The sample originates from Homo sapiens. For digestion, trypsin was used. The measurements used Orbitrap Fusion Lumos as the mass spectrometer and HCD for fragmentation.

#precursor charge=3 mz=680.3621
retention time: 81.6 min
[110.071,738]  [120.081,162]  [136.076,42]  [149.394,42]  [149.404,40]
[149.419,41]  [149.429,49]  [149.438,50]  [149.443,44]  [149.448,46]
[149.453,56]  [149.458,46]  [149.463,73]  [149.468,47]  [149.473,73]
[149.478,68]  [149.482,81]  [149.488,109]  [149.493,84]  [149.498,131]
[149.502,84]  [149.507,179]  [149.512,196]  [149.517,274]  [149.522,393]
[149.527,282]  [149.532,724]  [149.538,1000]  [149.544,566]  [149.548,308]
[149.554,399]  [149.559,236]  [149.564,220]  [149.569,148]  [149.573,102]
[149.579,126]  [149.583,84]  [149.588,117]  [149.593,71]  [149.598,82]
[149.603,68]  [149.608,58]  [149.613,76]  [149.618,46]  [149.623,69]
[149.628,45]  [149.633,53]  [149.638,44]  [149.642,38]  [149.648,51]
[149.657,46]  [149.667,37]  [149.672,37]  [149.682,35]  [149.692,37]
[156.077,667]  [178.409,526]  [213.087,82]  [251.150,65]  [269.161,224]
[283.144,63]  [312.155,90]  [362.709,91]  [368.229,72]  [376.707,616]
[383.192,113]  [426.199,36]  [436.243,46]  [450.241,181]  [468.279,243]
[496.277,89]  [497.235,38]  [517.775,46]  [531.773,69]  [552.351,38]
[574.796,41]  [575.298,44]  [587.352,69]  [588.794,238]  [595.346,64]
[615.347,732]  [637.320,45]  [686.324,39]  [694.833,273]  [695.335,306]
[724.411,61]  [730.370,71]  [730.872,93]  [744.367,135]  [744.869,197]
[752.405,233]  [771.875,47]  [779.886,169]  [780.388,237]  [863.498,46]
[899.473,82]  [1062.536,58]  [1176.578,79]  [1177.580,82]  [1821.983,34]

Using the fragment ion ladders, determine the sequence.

Precursor neutral mass is 2038.064 Da (m/z 680.3621, charge state 3+).

Start at 19.018 (water plus a proton) and follow the y series from the C-terminus:
y1 156.077: +137.059 = H
y2 269.161: +113.084 = L/I
y3 368.229: +99.068 = V
y5 552.351: +184.122 = a gap that fits A + L/I (order open)
y(n) 863.498: +311.147 = a stretch of undetermined residues
MH+ - last y ion: 1175.57 = a stretch of undetermined residues

Stepping through the b ions from the N-terminus, beginning from a proton (1.007):
b1 468.279: +467.272 = Y with the terminal +304.21
b2 615.347: +147.068 = F
b3 752.405: +137.058 = H
b4 899.473: +147.068 = F
b5 1062.536: +163.063 = Y
b6 1176.578: +114.042 = N

These steps get as far as (tmtpro)-YFHFYN<gap 311.147><gap 184.122>VLH, leaving the gaps open. L = Leu or Ile.

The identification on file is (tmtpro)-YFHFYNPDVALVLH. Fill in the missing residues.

PDV weighs 311.148, for the gap of 311.147.
AL weighs 184.121, for the gap of 184.122.
Total: 2038.064 Da calculated, 2038.064 Da from the precursor.

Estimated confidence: near certain, 99%
Fragment assignments:
ion	m/z
immonium H	110.071
immonium F	120.081
immonium Y	136.076
y1	156.077
y2-H2O	251.150
y2	269.161
int(PDV)	312.155
y3	368.229
b3 2+	376.707
int(PDVA)	383.192
int(NPDV)	426.199
b4 2+	450.241
b1	468.279
int(PDVAL)	496.277
b5 2+	531.773
y5	552.351
a2	587.352
b6 2+	588.794
int(PDVALV)	595.346
b2	615.347
b7 2+	637.320
b8-NH3 2+	686.324
b8 2+	694.833
b8 2+ M+1	695.335
a3	724.411
b9 2+	744.367
b9 2+ M+1	744.869
b3	752.405
b10 2+	779.886
b10 2+ M+1	780.388
y8	863.498
b4	899.473
b5	1062.536
b6	1176.578
b6 M+1	1177.580